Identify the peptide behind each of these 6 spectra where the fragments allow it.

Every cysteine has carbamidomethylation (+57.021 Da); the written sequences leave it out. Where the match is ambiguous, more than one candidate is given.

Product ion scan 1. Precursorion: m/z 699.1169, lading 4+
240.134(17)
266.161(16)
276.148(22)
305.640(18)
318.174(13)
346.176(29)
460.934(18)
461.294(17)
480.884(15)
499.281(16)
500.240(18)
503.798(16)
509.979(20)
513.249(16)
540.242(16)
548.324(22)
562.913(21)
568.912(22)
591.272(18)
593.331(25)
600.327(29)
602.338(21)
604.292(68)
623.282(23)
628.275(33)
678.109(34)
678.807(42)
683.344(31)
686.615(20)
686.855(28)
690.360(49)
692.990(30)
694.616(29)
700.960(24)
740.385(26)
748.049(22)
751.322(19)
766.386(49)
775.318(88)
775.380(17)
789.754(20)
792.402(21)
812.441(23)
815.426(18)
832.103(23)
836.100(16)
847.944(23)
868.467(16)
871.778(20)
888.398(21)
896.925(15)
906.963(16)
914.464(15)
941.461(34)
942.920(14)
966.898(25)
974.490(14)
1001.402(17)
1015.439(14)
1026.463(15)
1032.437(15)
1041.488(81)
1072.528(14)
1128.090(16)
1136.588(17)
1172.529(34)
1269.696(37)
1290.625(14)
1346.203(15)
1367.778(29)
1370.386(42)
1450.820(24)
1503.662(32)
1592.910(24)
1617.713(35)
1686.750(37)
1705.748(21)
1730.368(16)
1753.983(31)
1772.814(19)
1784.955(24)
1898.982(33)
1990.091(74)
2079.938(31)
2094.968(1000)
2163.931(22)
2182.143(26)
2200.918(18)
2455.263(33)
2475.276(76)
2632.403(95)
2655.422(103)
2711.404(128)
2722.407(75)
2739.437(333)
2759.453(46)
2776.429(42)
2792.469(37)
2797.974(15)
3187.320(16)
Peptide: no peptide assigned
Measured neutral mass: 2792.438 Da

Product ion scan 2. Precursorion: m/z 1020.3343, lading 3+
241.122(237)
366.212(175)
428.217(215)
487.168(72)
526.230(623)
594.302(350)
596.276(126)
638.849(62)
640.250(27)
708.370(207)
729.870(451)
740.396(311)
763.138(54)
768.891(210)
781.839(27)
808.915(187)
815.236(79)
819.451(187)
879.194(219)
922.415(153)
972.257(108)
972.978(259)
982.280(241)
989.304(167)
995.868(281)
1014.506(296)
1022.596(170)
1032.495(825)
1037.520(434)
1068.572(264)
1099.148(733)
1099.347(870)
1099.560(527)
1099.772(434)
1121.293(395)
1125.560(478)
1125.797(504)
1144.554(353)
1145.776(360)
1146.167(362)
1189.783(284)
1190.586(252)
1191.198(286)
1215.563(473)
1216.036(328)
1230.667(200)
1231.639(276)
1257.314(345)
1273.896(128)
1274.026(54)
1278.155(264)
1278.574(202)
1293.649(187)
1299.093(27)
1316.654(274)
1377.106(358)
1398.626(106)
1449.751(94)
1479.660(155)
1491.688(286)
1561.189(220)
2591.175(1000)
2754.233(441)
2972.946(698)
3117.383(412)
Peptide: unknown
Measured neutral mass: 3057.981 Da

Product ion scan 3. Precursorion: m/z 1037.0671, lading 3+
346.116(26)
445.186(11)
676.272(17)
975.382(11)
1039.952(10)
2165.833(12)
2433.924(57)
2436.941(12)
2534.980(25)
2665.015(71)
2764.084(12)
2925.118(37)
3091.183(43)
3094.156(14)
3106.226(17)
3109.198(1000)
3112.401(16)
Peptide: GQCVNTPGDFECKCDEGYESGFM(+15.99)M(+15.99)MK
Confidence: less likely, 20%
Competing matches: GQCVNTPGDFECKCDEGYESGFM(+15.99)MM(+15.99)K [less likely, 20%]; GQCVNTPGDFECKCDEGYESGFMM(+15.99)M(+15.99)K [less likely, 20%]; none of these [about even, 40%]
Measured neutral mass: 3108.179 Da
Explained peaks (best match): 346.12 b3 | 445.19 b4 | 2665.02 y22 | 2764.08 y23 | 3109.20 parent

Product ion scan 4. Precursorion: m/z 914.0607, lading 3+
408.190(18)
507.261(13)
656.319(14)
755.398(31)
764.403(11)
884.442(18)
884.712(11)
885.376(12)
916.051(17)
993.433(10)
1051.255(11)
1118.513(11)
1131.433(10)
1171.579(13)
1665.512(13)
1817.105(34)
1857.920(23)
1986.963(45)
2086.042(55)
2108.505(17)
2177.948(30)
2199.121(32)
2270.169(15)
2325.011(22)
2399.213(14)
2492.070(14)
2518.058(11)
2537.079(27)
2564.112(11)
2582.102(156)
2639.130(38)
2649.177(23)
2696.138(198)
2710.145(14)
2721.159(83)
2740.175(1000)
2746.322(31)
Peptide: NYQRKNDMDEPPPLDYGSGEDDGK
Confidence: about even, 40%
Competing matches: DCSRYMARDTNSGSSSSQQNYGLR [less likely, 10%]; none of these [about even, 50%]
Measured neutral mass: 2739.160 Da
Explained peaks (best match): 2177.95 b19 | 2537.08 b22 | 2740.18 parent

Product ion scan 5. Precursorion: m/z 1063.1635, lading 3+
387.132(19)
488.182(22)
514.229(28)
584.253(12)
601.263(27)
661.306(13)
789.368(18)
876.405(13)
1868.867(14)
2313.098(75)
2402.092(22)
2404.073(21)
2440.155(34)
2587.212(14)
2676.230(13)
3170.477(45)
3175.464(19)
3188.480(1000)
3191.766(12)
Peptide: no confident match
Measured neutral mass: 3186.469 Da

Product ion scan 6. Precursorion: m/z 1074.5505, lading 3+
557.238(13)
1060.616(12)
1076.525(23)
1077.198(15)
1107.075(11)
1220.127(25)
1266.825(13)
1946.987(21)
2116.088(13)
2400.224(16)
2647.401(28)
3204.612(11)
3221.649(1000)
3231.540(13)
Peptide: unassigned
Measured neutral mass: 3220.630 Da

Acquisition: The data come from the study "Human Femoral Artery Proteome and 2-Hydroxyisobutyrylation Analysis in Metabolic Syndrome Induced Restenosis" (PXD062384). Organism: Homo sapiens. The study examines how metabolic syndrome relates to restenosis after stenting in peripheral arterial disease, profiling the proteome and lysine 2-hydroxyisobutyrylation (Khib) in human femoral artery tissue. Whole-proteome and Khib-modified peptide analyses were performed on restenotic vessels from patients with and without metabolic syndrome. Digestion was done with trypsin. The spectra were recorded on timsTOF Pro. Peaks come from MaxQuant's processed lists, in which most multiply charged fragments are given as 1+.